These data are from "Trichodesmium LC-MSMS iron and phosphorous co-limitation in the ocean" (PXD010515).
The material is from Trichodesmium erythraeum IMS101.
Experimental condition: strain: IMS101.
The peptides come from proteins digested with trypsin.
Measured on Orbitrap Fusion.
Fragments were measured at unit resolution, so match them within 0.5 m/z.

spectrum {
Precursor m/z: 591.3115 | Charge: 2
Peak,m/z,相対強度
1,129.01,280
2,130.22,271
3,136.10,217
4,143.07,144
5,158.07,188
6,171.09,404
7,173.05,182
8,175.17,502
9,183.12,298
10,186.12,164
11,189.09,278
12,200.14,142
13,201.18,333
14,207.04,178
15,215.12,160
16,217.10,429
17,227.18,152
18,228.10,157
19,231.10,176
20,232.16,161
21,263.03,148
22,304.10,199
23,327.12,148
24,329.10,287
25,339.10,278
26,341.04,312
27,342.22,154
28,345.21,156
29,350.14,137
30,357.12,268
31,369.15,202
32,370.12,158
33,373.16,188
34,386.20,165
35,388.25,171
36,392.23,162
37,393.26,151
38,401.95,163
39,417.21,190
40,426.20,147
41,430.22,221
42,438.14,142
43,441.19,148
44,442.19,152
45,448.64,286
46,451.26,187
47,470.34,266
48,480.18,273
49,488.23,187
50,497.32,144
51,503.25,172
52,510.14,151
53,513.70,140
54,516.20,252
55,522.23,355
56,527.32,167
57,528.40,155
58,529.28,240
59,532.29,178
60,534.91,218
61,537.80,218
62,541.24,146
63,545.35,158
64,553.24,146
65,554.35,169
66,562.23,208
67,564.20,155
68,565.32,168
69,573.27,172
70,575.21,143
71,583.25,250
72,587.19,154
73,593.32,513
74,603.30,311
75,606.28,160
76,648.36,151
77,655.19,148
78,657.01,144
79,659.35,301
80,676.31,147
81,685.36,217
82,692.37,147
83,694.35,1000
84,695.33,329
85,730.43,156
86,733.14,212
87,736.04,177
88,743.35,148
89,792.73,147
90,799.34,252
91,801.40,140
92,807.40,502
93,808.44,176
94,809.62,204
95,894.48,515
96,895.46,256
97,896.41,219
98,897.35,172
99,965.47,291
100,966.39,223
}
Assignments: immonium Y at 136.10, y1-NH3 at 158.07, y1 at 175.17, a2 at 189.09, b2 at 217.10, y2-H2O at 228.10, b4-H2O at 357.12, y4 at 480.18, b5 at 488.23, y5 at 593.32, y6-H2O at 676.31, y6 at 694.35, y6 13C at 695.33, y7 at 807.40, y7 13C at 808.44, y8 at 894.48, y8 13C at 895.46, y9 at 965.47, y9 13C at 966.39
Assignment: TDASLTIAYAR (confidence 0.99)
Calculated monoisotopic mass: 1180.6088 Da
Mass error: -0.3 ppm
Explained intensity: 29%
Backbone bonds with an ion: 7 of 10
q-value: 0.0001
Species: Trichodesmium erythraeum
Measured neutral mass: 1180.608 Da
Order not fixed by the main ion series: T1-D2, A8-A10